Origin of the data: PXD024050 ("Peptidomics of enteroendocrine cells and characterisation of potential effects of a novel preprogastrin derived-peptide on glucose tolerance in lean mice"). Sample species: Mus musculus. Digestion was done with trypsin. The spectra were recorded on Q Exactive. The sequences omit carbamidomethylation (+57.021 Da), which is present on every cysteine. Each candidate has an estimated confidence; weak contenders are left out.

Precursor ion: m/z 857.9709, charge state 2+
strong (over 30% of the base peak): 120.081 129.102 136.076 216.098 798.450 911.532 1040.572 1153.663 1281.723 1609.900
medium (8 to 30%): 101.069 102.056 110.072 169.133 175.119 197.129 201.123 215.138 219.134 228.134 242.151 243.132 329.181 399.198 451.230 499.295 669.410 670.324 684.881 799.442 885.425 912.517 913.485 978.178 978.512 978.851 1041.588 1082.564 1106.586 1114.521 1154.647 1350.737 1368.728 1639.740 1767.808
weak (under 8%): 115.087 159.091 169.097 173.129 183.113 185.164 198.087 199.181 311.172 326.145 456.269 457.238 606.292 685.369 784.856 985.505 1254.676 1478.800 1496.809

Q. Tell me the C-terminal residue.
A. S, serine.

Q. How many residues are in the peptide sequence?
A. A total of 15 residues.

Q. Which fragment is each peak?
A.
219.13 → y2 +LS
499.30 → b4
669.41 → b6 +GL
798.45 → b7 +E
911.53 → b8 +I
456.27 → b8^2
1040.57 → b9 +E
1153.66 → b10 +L
1281.72 → b11 +Q
1368.73 → b12 +S
684.88 → b12^2
1496.81 → b13 +Q
1609.90 → b14 +L
201.12 → y2-H2O
329.18 → y3-H2O
1350.74 → b12-H2O
1478.80 → b13-H2O
197.13 → int TL-H2O
198.09 → int QS-H2O
215.14 → int TL
216.10 → int QS
242.15 → int LQ
243.13 → int LE
457.24 → int LQSQ
102.06 → imm(E)

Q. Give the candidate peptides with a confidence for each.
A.
#1 RTLQGLEIELQSQLS (almost certain)

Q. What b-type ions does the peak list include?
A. b4, b6, b7, b8, b9, b10, b11, b12, b13 and b14.

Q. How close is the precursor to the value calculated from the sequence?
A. Theory gives m/z 857.9703; the error is then +0.7 ppm.

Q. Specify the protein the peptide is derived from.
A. Keratin, type I cytoskeletal 15 (Krt15, Q61414), residues 320 to 334 (shared; other genes: 2).